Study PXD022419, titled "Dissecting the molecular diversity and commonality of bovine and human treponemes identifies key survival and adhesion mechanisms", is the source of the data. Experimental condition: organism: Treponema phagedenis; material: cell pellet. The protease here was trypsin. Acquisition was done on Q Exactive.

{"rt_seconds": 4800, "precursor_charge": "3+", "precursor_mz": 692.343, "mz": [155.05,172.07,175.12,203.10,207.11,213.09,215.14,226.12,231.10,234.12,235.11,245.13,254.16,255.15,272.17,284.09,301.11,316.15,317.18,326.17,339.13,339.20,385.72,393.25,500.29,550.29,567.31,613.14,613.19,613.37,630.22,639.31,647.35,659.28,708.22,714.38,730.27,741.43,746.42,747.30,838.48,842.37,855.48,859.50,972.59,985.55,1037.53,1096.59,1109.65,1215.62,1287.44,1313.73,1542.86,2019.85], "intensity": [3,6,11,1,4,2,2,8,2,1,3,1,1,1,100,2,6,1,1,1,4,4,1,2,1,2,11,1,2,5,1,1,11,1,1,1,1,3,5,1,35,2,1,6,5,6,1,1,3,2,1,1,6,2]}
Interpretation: GNEMTDVLTEFPQLIDPR
Probability correct: 99%
Alternative assignments: none found
Modifications: none; Molecular formula: C90H143N23O31S; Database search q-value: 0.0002; Precursor neutral mass: 2074.007 Da
Explained peaks:
b2-NH3: 155.05
b2: 172.07
y1: 175.12
internal TE-CO: 203.10
internal DP: 213.09
internal LT: 215.14
internal PQ: 226.12
internal TE: 231.10
internal FP: 245.13
y2-H2O: 254.16
y2-NH3: 255.15
y2: 272.17
b3-NH3: 284.09
b3: 301.11
internal TDV: 316.15
internal IDP: 326.17
internal PQL: 339.20
y4: 500.29
internal PQLID: 567.31
y5: 613.37
b6-H2O: 630.22
b7-NH3: 730.27
y6: 741.43
b7: 747.30
y7: 838.48
b8-H2O: 842.37
y8: 985.55
y9-H2O: 1096.59
Further peaks fit a co-eluting peptide: YANTLEAGFHLLVPFIDR (3+, m/z 692.71): b2 235.11, y5 647.35, y6 746.42, y7 859.50, y8 972.59, y9 1109.65, y11 1313.73